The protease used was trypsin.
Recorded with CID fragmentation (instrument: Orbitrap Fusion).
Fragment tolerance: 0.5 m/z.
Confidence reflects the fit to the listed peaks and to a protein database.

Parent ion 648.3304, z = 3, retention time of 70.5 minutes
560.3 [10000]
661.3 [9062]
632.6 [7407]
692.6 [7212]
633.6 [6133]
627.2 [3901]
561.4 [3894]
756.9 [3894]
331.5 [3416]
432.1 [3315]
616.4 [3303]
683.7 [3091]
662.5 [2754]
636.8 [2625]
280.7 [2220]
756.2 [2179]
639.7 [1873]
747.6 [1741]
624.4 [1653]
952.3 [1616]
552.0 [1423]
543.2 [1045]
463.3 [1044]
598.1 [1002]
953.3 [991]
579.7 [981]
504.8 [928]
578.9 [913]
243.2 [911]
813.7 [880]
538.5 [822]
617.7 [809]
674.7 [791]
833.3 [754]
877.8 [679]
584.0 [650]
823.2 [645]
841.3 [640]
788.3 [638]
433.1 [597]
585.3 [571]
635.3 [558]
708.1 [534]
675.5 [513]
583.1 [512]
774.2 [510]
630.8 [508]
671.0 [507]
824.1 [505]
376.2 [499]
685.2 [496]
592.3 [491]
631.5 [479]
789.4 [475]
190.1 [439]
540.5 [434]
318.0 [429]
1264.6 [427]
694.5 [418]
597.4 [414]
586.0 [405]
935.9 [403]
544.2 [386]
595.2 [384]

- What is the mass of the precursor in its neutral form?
  Taking the proton mass 1.00728 off the m/z and then multiplying by 3 gives 1941.969 Da.

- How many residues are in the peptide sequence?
  Residue count: 16.

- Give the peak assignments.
  376.2 -> y(1) +K[+229.1629], 463.3 -> y(2) +S, 560.3 -> y(3) +P, 280.7 -> y(3)^2, 661.3 -> y(4) +T, 331.5 -> y(4)^2, 552.0 -> y(9)^2, 708.1 -> y(12)^2 +PSQ, 756.9 -> y(13)^2 +P, 813.7 -> y(14)^2 +N, 190.1 -> b(1) +[+42.0106]-M[+15.9949], 318.0 -> b(2) +Q, 432.1 -> b(3) +N, 841.3 -> b(7), 592.3 -> b(11)^2, 692.6 -> b(13)^2 +VT, 747.6 -> y(13)-H2O^2, 823.2 -> b(7)-H2O, 1264.6 -> b(12)-H2O, 632.6 -> b(12)-H2O^2, 433.1 -> b(3) M+1, 561.4 -> y(3) M+1

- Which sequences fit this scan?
  [+42.0106]-M[+15.9949]QNPPSQPTGSVTPSK[+229.1629] - 99%

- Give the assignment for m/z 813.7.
  m/z 813.7 corresponds to y(14)^2, i.e. the last 14 residues (NPPSQPTGSVTPSK), charge 2+.

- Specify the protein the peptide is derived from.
  Polypyrimidine tract-binding protein 3 (PAPYR_406, A0ABQ8UZY9), residues 1 to 16.

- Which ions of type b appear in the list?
  b1, b2, b3, b7, b11 and b13.